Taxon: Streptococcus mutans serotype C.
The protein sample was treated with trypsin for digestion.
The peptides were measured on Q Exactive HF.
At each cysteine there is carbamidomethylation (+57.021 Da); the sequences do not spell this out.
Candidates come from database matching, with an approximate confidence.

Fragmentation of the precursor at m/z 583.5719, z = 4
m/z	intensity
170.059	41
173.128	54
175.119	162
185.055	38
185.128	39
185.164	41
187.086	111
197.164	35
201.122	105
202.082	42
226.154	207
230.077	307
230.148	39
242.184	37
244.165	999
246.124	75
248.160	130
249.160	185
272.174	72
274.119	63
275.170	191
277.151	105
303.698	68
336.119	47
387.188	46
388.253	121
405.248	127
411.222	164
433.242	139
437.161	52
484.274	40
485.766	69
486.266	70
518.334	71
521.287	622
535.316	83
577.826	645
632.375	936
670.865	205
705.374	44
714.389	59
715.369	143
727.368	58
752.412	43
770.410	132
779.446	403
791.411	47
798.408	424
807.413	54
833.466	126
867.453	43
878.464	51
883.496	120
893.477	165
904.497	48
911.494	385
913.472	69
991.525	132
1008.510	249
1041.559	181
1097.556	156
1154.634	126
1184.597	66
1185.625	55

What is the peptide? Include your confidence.
1. LKYILSDASWIAVRPSGTEPK (confidence 0.99)

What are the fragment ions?
| m/z | ion |
|---|---|
| 244.165 | y(2) |
| 715.369 | y(7) |
| 485.766 | y(9)++ |
| 1041.559 | y(10) |
| 521.287 | y(10)++ |
| 1154.634 | y(11) |
| 577.826 | y(11)++ |
| 670.865 | y(12)++ |
| 714.389 | y(13)++ |
| 807.413 | y(15)++ |
| 242.184 | b(2) |
| 405.248 | b(3) |
| 518.334 | b(4) |
| 833.466 | b(7) |
| 904.497 | b(8) |
| 991.525 | b(9) |
| 226.154 | y(2)-H2O |
| 705.374 | y(13)-H2O++ |
| 798.408 | y(15)-H2O++ |
| 387.188 | int(LSDA) |
| 486.266 | y(9)++ isotope |